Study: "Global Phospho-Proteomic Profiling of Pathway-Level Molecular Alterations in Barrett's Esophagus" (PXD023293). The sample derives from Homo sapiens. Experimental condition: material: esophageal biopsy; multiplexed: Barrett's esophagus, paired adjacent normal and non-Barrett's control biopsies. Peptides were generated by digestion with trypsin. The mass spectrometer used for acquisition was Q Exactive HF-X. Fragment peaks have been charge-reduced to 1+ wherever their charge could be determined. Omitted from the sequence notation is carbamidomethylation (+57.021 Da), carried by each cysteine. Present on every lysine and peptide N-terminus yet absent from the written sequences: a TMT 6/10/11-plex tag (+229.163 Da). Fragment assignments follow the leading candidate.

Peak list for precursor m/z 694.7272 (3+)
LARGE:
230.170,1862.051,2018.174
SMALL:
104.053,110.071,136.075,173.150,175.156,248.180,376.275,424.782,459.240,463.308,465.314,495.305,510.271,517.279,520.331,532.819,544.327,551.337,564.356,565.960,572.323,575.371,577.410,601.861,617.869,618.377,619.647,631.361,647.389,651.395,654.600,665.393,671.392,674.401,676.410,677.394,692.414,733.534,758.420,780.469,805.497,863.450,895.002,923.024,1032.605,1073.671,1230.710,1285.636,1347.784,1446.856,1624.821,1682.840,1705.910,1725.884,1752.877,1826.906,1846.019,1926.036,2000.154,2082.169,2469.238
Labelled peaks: 104.053 [M immonium], 230.170 [tag ion], 376.275 [y(1)], 424.782 [y(3)^2+], 459.240 [b(2)], 532.819 [y(5)^2+], 544.327 [a(3)], 572.323 [b(3)], 671.392 [b(4)], 733.534 [y(2)], 758.420 [b(5)], 1347.784 [y(8)-64], 1446.856 [y(9)-64], 2082.169 [parent]
Proposed sequence: NDIVSM[Oxidation]ISEDKK (99%)
Chemical formula: C81[13C]12H159N18[15N]3O29S
Calculated mass: 2081.1647 Da
Mass error: -2.4 ppm
Intensity explained: 27%
Backbone bonds with an ion: 8 of 11
Protein match: Gastric triacylglycerol lipase (LIPF, P07098)
Residues: 387-398
Species: Homo sapiens
Observed mass: 2081.160 Da